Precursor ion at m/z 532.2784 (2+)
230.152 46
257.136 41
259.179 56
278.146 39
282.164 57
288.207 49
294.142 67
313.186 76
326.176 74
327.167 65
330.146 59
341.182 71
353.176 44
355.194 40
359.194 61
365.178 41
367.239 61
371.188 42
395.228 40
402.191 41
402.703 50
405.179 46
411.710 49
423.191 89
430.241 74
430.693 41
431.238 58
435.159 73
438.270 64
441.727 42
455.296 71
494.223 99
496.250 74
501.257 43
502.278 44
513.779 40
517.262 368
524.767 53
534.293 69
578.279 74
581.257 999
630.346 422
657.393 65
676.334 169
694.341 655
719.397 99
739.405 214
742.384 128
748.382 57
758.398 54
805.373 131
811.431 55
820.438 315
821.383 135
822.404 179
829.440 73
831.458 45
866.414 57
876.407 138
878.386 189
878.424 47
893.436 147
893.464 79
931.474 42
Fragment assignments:
294.142,y2
423.191,y3
494.223,y4
581.257,y5
694.341,y6
822.404,y7
411.710,y7 2+
893.436,y8
359.194,y3-CH4SO
405.179,y3-H2O
517.262,y5-CH4SO
630.346,y6-CH4SO
676.334,y6-H2O
758.398,y7-CH4SO
805.373,y7-NH3
402.703,y7-H2O 2+
829.440,y8-CH4SO
876.407,y8-NH3
353.176,b4-NH3
313.186,LAQ internal
Ranking:
  GLAQISAEM(ox)K: near certain
Modified residues: oxidation on M9; Calculated monoisotopic mass: 1062.5379 Da; Share of listed intensity explained: 55%; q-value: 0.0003; From protein: Acetyltransferase component of pyruvate dehydrogenase complex (CCNA_01803, A0A0H3C893); Location: 316-325; Protein's organism: Caulobacter vibrioides; Precursor neutral mass: 1062.542 Da; Residues the ladder does not order: G1-L2, M9-K10

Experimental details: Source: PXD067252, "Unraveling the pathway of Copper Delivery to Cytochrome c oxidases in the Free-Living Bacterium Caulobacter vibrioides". The biological material was derived from Caulobacter vibrioides NA1000. Experimental condition: strain: NA1000; material: whole cells. The protein sample was treated with trypsin for digestion. Mass spectrometer used: timsTOF Pro.